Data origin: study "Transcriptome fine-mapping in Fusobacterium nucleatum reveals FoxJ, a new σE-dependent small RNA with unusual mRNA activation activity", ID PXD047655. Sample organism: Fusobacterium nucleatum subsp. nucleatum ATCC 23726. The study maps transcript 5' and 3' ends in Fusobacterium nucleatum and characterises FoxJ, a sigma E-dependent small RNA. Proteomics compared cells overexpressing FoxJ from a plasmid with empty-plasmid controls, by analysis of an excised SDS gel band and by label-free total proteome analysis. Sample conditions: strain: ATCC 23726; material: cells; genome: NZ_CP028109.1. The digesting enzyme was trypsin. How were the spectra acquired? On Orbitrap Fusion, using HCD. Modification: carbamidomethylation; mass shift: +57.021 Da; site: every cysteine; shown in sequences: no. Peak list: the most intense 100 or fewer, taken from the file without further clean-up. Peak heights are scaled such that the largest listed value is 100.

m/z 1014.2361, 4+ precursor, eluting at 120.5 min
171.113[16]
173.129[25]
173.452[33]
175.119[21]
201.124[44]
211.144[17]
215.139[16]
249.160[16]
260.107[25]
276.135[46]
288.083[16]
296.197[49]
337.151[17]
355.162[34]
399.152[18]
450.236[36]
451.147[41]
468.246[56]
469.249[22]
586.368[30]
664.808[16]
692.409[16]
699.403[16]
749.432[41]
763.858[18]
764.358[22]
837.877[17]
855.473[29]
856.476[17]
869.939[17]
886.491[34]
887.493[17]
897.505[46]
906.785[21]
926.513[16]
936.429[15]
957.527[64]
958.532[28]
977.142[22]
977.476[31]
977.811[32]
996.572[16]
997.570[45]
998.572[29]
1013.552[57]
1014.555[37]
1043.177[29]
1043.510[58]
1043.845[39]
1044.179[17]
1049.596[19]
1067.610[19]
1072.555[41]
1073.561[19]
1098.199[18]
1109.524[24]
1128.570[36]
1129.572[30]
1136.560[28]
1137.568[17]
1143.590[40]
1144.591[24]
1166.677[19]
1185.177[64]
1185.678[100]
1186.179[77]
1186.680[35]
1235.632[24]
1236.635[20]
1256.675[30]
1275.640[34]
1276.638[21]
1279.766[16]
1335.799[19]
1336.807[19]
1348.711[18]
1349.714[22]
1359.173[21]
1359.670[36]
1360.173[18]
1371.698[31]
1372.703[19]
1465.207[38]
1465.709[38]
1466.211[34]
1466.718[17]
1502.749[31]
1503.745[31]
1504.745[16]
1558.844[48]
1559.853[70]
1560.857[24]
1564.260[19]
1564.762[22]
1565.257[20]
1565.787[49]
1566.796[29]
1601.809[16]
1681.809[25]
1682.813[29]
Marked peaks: y1 = 175.119; y5 = 586.368; y6 = 749.432; y7 = 886.491; y8 = 957.527; y9 = 1072.555; y10 = 1143.590; y11 = 1256.675; y12 = 1371.698; y13 = 1502.749; y14 = 1601.809; y15^2 = 869.939; y23^2 = 1359.173; y25^2 = 1465.207; y25^3 = 977.142; y27^2 = 1564.260; y27^3 = 1043.177; b2 = 201.124; b3-18 = 296.197; a2 = 173.129; internal-GDD = 288.083; internal-YGDD = 451.147; y7+i = 887.493; y8+i = 958.532; y25^3+i = 977.476; y25^3+2i = 977.811; y27^3+i = 1043.510; y27^3+2i = 1043.845; y27^3+3i = 1044.179; y9+i = 1073.561; y10+i = 1144.591; y23^2+i = 1359.670; y23^2+2i = 1360.173; y12+i = 1372.703; y25^2+i = 1465.709; y25^2+2i = 1466.211; y25^2+3i = 1466.718; y13+i = 1503.745; y13+2i = 1504.745; y27^2+i = 1564.762; y27^2+2i = 1565.257
Likeliest peptide: ISIYGDDYPTPDGTCIRDYIHVMDLADAHYLALNR
Confidence in the match: 0.99
Also possible: none found
Elemental formula: C179H269N47O57S2
Calculated monoisotopic mass: 4052.9037 Da
Error: +2.9 ppm
Share of listed intensity explained: 41%
Protein's organism: Fusobacterium nucleatum
Measured neutral mass: 4052.915 Da
Residues whose order the peaks leave open: I1-S2, I3-Y8, P9-T10, P11-D12, G13-I20, L31-N34